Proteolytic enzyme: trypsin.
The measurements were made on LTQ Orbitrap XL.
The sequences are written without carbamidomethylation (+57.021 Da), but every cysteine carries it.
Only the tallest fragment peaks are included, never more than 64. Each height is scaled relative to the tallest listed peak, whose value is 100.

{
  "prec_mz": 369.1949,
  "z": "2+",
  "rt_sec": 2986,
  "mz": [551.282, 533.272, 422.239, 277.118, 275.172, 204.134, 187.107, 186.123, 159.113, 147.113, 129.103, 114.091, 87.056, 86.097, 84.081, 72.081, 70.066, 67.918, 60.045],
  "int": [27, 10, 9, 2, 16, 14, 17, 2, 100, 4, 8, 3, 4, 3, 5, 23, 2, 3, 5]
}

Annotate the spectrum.
147.113 (y1 +K); 204.134 (y2 +G); 275.172 (y3 +A); 422.239 (y4 +F); 551.282 (y5 +E); 187.107 (b2 +SV); 129.103 (y1-H2O); 186.123 (y2-H2O); 533.272 (y5-H2O); 60.045 (a1); 159.113 (a2); 277.118 (internal EF); 72.081 (imm V); 84.081 (imm K-NH3)

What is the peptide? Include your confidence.
1) SVEFAGK | 0.99

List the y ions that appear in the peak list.
y1, y2, y3, y4 and y5.

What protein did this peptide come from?
Aspartate kinase (PP_4473, Q88EI9), residues 215 to 221.

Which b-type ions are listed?
b2.

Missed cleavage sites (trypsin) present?
No, none.